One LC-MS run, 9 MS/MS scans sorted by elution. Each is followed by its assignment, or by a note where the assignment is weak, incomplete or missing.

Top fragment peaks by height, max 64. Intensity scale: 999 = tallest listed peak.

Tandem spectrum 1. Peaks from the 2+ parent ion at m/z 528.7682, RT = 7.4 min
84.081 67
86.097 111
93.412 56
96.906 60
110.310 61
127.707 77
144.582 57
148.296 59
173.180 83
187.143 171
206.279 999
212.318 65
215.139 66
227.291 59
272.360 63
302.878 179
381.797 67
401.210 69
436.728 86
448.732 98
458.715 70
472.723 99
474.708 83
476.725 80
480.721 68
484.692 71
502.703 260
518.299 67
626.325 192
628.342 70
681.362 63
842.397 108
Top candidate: LTSEPQPQ(deam)R (confidence 40%)
Peak assignments:
626.325 y(5)
187.143 a(2)
86.097 Imm-L/I
842.397 y(7)
401.210 y(3)
215.139 b(2)

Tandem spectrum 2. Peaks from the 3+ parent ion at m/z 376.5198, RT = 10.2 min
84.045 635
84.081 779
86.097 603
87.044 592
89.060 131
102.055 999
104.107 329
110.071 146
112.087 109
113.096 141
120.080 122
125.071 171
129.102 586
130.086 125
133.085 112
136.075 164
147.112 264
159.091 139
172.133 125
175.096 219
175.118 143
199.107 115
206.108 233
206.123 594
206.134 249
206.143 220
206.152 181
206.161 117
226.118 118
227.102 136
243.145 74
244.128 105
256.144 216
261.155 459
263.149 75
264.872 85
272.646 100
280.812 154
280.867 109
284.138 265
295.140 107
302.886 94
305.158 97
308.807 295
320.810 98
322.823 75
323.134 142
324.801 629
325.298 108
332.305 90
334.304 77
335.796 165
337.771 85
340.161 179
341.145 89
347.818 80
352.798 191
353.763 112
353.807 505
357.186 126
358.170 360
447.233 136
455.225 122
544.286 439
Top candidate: KNN(deam)PEPWNK (confidence 60%); or KN(deam)NPEPWNK (confidence 35%)
Positional isomers that this scan does not fully resolve.
Protein match: Cytochrome c oxidase subunit NDUFA4 (Ndufa4, Q62425)
Peak assignments (top candidate):
102.055 Imm-E
84.081 Imm-K-NH3
84.045 Imm-E-H2O
129.102 y(1)-H2O
261.155 y(2)
544.286 y(4)
358.170 b(3)
147.112 y(1)
340.161 b(3)-H2O
159.091 Imm-W
447.233 y(3)
130.086 y(1)-NH3
455.225 b(4)
226.118 b(2)-NH3
244.128 y(2)-NH3
272.646 y(4)++
341.145 b(3)-NH3
243.145 b(2)

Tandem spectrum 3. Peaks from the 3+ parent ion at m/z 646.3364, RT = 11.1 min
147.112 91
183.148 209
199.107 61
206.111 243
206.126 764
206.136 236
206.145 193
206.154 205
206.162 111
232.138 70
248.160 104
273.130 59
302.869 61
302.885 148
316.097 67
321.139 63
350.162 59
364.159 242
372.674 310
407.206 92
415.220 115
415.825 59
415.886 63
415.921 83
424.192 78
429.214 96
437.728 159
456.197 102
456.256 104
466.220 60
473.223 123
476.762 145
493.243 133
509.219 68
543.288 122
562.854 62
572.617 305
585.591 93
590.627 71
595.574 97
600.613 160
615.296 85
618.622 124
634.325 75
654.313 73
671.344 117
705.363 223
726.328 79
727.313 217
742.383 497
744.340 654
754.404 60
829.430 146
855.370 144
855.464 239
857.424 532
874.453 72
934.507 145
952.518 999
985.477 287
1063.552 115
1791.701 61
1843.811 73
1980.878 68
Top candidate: no reliable match

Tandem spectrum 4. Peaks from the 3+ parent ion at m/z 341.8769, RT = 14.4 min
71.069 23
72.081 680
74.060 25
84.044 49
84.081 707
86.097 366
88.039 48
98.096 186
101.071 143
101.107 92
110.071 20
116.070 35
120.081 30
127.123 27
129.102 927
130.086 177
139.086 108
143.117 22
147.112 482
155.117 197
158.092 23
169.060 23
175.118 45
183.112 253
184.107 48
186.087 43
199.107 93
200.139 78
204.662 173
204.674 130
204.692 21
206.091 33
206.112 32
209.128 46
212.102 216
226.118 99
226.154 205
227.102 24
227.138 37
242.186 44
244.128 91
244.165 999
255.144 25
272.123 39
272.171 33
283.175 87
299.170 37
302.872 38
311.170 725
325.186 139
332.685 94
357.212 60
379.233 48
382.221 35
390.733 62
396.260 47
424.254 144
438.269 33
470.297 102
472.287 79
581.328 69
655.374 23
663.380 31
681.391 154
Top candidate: (+26)-VGQLLKDPK (confidence 90%)
Backbone bonds with an ion: 5 of 8; Protein match: ATP synthase peripheral stalk subunit OSCP, mitochondrial (Atp5po, Q9DB20)
Peak assignments:
244.165 y(2)
129.102 y(1)-H2O
311.170 b(3)
84.081 Imm-K-NH3
72.081 Imm-V
147.112 y(1)
86.097 Imm-L/I
183.112 b(2)
226.154 y(2)-H2O
155.117 a(2)
98.096 a(1)
130.086 y(1)-NH3
424.254 b(4)
101.071 Imm-Q
470.297 internal LLKD
101.107 Imm-K
244.128 internal KD
283.175 a(3)
390.733 b(7)++
357.212 internal LKD
84.044 Imm-Q-NH3
88.039 Imm-D
396.260 a(4)
242.186 internal LK
186.087 internal GQ
227.138 y(2)-NH3
299.170 internal GQL
382.221 b(7)-NH3++
74.060 y(1)++
158.092 internal GQ-CO

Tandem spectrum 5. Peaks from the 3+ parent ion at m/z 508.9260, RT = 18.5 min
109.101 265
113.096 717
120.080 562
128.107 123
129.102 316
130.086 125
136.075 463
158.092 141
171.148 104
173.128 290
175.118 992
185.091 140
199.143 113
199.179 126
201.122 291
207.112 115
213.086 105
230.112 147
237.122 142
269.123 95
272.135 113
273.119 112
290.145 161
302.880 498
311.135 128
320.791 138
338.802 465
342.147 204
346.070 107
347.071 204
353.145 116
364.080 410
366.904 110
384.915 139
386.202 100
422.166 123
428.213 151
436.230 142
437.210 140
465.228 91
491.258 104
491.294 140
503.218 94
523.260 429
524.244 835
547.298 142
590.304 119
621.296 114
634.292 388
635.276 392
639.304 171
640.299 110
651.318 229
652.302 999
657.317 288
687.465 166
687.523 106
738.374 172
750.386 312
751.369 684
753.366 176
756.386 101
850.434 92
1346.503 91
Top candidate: VTQGTTSVVQSFN(deam)R (confidence 98%)
Elemental formula: C64H105N19O24; Backbone bonds with an ion: 9 of 13
Peak assignments:
652.302 y(5)
175.118 y(1)
524.244 y(4)
751.369 y(6)
120.080 Imm-F
635.276 y(5)-NH3
634.292 y(5)-H2O
201.122 b(2)
173.128 a(2)
657.317 b(7)-H2O
290.145 y(2)
230.112 internal TQ
158.092 y(1)-NH3
437.210 y(3)
199.143 internal VV
272.135 y(2)-H2O
273.119 y(2)-NH3
171.148 internal VV-CO
756.386 b(8)-H2O
386.202 b(4)
850.434 y(7)

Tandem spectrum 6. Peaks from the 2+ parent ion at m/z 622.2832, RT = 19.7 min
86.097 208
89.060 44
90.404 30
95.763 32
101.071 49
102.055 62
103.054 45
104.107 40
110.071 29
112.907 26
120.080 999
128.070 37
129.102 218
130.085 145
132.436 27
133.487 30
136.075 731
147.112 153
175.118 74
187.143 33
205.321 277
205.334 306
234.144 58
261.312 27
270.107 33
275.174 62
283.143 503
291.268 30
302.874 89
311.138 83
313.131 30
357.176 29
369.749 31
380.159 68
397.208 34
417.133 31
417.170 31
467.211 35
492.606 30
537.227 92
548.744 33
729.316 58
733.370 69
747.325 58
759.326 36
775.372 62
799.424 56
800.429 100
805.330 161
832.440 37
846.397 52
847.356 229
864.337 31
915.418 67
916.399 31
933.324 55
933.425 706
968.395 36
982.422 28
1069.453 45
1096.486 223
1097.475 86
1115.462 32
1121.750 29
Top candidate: FYSVNVDYSK with a sodium ion in place of a proton (+21.982 Da) (unlocalised) (confidence 90%)
Protein match: Cytochrome c oxidase subunit NDUFA4 (Ndufa4, Q62425)
Peak assignments:
120.080 Imm-F
136.075 Imm-Y
933.425 y(8)
283.143 a(2)
847.356 b(7)
1096.486 y(9)
129.102 y(1)-H2O
147.112 y(1)
130.085 y(1)-NH3
311.138 b(2)
380.159 b(3)-H2O
915.418 y(8)-H2O
234.144 y(2)
747.325 y(6)
729.316 y(6)-H2O
846.397 y(7)
467.211 y(8)++
397.208 y(3)
548.744 y(9)++
916.399 y(8)-NH3

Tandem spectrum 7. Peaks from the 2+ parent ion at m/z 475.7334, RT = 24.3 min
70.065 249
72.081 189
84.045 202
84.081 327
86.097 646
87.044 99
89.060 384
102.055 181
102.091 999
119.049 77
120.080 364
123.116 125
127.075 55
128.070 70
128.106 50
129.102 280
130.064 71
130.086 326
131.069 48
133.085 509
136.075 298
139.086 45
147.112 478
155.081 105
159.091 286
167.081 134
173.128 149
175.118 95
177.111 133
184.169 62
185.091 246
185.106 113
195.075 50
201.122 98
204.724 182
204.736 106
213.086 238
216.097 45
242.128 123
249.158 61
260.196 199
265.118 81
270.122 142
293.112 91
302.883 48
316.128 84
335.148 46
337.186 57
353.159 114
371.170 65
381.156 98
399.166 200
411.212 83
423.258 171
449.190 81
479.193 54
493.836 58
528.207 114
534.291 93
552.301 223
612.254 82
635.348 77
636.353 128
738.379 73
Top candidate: (+26)-EGWEYLK (confidence 80%)
Peak assignments:
86.097 Imm-L/I
147.112 y(1)
84.081 Imm-K-NH3
130.086 y(1)-NH3
136.075 Imm-Y
159.091 Imm-W
129.102 y(1)-H2O
185.091 a(2)
213.086 b(2)
552.301 y(4)
84.045 Imm-E-H2O
399.166 b(3)
260.196 y(2)
102.055 Imm-E
423.258 y(3)
528.207 b(4)
381.156 b(3)-H2O
534.291 y(4)-H2O
738.379 y(5)
128.070 a(1)
371.170 a(3)
479.193 internal WEY
195.075 b(2)-H2O

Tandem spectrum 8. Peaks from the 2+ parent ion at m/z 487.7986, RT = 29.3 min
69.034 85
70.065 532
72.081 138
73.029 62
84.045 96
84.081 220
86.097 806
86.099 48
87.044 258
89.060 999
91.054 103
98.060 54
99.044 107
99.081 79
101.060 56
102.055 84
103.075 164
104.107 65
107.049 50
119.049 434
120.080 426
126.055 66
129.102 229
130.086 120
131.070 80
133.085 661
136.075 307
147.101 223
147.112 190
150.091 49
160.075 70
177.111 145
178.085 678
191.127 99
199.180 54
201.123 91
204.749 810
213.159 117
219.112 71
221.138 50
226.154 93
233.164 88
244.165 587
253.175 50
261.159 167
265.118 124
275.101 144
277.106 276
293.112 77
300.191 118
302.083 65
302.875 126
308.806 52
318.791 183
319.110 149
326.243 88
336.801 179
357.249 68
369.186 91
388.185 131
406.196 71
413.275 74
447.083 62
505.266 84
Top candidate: (ac)-YSLVIIPK (confidence 85%)
Elemental formula: C48H79N9O12; Backbone bonds with an ion: 6 of 7; Protein match: Mitochondrial pyruvate carrier 2 (Mpc2, Q9D023)
Peak assignments:
86.097 Imm-L/I
178.085 a(1)
244.165 y(2)
70.065 Imm-P
136.075 Imm-Y
129.102 y(1)-H2O
84.081 Imm-K-NH3
147.112 y(1)
275.101 b(2)-H2O
72.081 Imm-V
388.185 b(3)-H2O
265.118 a(2)
130.086 y(1)-NH3
300.191 internal SLV
226.154 y(2)-H2O
326.243 internal LVI
505.266 b(4)
293.112 b(2)
413.275 internal SLVI
406.196 b(3)
357.249 y(3)

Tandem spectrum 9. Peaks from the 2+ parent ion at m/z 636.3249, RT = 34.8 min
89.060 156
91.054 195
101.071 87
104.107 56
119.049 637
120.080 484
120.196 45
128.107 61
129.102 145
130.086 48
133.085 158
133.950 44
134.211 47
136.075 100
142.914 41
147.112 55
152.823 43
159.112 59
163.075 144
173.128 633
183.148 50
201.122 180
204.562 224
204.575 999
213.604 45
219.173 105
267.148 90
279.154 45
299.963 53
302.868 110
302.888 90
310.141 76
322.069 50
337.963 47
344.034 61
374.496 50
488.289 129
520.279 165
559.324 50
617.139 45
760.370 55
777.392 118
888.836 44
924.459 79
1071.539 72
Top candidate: TVFFW(diox)APIMK (confidence 60%); or TVFFWAPIM(diox)K (confidence 30%)
Positional isomers that this scan does not fully resolve.
Protein match: Mitochondrial pyruvate carrier 2 (Mpc2, Q9D023)
Peak assignments (top candidate):
173.128 a(2)
120.080 Imm-F
201.122 b(2)
129.102 y(1)-H2O
488.289 y(4)
777.392 y(6)
924.459 y(7)
1071.539 y(8)
147.112 y(1)
760.370 y(6)-NH3
559.324 y(5)
130.086 y(1)-NH3

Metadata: The biological source of the sample is Mus musculus. Experimental condition: treatment: anti-DBT antibody pull-down. For digestion, trypsin was used. Fragment spectra were generated by HCD and measured on Q Exactive.